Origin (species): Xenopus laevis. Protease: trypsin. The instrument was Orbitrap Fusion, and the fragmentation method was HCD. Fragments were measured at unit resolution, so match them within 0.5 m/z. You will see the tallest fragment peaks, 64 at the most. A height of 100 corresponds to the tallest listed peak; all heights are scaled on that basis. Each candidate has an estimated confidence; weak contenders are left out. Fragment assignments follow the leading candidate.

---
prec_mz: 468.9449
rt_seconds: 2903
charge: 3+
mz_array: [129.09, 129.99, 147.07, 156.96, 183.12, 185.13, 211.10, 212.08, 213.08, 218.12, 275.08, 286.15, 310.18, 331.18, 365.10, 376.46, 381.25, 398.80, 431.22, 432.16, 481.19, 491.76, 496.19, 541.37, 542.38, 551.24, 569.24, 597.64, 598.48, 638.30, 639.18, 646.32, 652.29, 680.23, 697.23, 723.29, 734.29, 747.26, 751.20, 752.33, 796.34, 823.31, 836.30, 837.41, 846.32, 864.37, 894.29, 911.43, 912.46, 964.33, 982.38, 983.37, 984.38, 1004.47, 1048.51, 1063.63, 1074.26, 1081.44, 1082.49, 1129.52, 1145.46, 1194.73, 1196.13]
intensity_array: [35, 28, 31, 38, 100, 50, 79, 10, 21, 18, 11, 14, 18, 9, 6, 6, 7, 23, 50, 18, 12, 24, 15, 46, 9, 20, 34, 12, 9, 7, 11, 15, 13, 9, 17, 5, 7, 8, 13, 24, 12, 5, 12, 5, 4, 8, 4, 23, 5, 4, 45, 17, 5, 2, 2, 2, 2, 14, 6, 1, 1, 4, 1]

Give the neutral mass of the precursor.
1403.813 Da, found by subtracting 1.00728 from the m/z and multiplying the difference by 3.

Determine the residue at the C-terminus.
It is lysine (K).

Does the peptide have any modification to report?
None to report.

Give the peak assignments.
183.12  a2
211.10  b2
431.22  y12^3
541.37  y10^2
982.38  y9
129.09  y1-18
569.24  y5
147.07  y1
491.76  y9^2
398.80  y7^2
911.43  y8
551.24  y5-18
432.16  y4
218.12  y2
697.23  y6
983.37  y9 iso1
646.32  y12^2
1081.44  y10
597.64  y11^2
836.30  b8
796.34  y7
680.23  y6-17
331.18  y3
1082.49  y10 iso1
912.46  y8 iso1
837.41  b8 iso1
1194.73  y11
894.29  y8-17

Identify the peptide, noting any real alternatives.
* IPLVADVQHTIAK 0.99

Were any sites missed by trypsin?
No missed cleavages.

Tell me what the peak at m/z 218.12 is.
m/z 218.12 is assigned as y2, that is, the last 2 residues (AK), charge 1+.

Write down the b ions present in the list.
b2 and b8.

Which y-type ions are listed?
y1, y2, y3, y4, y5, y6, y7, y8, y9, y10, y11 and y12.